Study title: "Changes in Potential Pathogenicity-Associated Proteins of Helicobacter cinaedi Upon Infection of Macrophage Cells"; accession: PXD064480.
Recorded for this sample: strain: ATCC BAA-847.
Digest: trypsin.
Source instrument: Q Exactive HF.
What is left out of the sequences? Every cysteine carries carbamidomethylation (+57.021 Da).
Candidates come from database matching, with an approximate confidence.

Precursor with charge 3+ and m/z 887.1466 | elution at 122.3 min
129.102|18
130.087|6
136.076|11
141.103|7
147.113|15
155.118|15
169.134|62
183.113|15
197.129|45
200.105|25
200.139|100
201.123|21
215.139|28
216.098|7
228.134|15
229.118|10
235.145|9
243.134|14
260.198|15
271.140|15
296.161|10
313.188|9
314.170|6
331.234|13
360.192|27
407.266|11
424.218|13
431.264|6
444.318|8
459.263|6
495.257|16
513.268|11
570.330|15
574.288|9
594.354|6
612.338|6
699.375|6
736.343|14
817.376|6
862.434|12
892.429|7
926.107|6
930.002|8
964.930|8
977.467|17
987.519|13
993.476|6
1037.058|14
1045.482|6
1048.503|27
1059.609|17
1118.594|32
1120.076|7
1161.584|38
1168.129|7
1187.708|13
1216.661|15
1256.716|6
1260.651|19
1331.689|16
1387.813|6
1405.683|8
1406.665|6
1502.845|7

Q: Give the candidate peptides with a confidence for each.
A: NIPVYVDNELDSIKNEATSLLAIK (confident, 99%)

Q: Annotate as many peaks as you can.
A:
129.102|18 y1-18
130.087|6 y1-17
136.076|11 immonium Y
141.103|7 ?
147.113|15 y1
155.118|15 ?
169.134|62 ?
183.113|15 ?
197.129|45 ?
200.105|25 ?
200.139|100 a2
201.123|21 ?
215.139|28 ?
216.098|7 ?
228.134|15 b2
229.118|10 ?
235.145|9 ?
243.134|14 ?
260.198|15 y2
271.140|15 ?
296.161|10 ?
313.188|9 ?
314.170|6 ?
331.234|13 y3
360.192|27 int PVY
407.266|11 ?
424.218|13 ?
431.264|6 ?
444.318|8 y4
459.263|6 int PVYV
495.257|16 ?
513.268|11 ?
570.330|15 ?
574.288|9 int PVYVD
594.354|6 y11^2+
612.338|6 ?
699.375|6 ?
736.343|14 ?
817.376|6 ?
862.434|12 ?
892.429|7 ?
926.107|6 ?
930.002|8 y17^2+
964.930|8 ?
977.467|17 ?
987.519|13 y18^2+
993.476|6 ?
1037.058|14 y19^2+
1045.482|6 ?
1048.503|27 ?
1059.609|17 y10
1118.594|32 y20^2+
1120.076|7 ?
1161.584|38 ?
1168.129|7 y21^2+
1187.708|13 y11
1216.661|15 y22^2+
1256.716|6 ?
1260.651|19 ?
1331.689|16 ?
1387.813|6 y13
1405.683|8 ?
1406.665|6 ?
1502.845|7 y14
Probable second peptide in the scan: EIAQAVLADYEYFLK (2+), giving b2 243.134, b3 314.170, y3 407.266, b5 513.268, y4 570.330, b6 612.338, y5 699.375, y6 862.434, y7 977.467, y8 1048.503, y9 1161.584, y10 1260.651, y11 1331.689